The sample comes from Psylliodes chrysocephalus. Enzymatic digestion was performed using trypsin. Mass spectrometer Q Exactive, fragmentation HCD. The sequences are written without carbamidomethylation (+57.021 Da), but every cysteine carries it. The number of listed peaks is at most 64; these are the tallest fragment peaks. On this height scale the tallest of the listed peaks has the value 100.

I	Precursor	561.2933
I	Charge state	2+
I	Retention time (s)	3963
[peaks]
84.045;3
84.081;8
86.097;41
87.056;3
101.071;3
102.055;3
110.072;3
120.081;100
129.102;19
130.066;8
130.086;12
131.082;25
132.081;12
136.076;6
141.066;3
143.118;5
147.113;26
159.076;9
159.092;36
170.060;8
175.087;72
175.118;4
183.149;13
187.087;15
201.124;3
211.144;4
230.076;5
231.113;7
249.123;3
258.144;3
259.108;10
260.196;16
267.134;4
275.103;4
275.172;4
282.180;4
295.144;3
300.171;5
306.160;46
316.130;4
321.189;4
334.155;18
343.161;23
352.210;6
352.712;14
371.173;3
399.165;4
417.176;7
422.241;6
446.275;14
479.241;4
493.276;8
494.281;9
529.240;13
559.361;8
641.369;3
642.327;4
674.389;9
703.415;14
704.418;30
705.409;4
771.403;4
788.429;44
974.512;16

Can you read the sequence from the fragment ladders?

Taking the precursor at m/z 561.2933 with its charge of 2+, we get a neutral mass of 1120.572 Da.

Beginning at water plus a proton (19.018), read the y ions from the C-terminus:
y1 147.113: +128.095 = K
y2 260.196: +113.083 = L/I
y3 446.275: +186.079 = W
y4 559.361: +113.086 = L/I
y5 674.389: +115.028 = D
y6 788.429: +114.040 = N
y7 974.512: +186.083 = W
From the final y ion to the full peptide (MH+): 147.07 = F

Matched to FWNDLWLK, 1120.571 Da calc. These steps cannot tell L from I.

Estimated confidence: 99%
Labelled peaks:
147.113,y1
260.196,y2
446.275,y3
559.361,y4
674.389,y5
788.429,y6
974.512,y7
334.155,b2
129.102,y1-H2O
130.086,y1-NH3
771.403,y6-NH3
479.241,y7-NH3++
306.160,a2
230.076,int ND
300.171,int LW
343.161,int NDL
529.240,int WNDL
84.081,imm K-NH3
86.097,imm L/I
87.056,imm N
120.081,imm F
159.092,imm W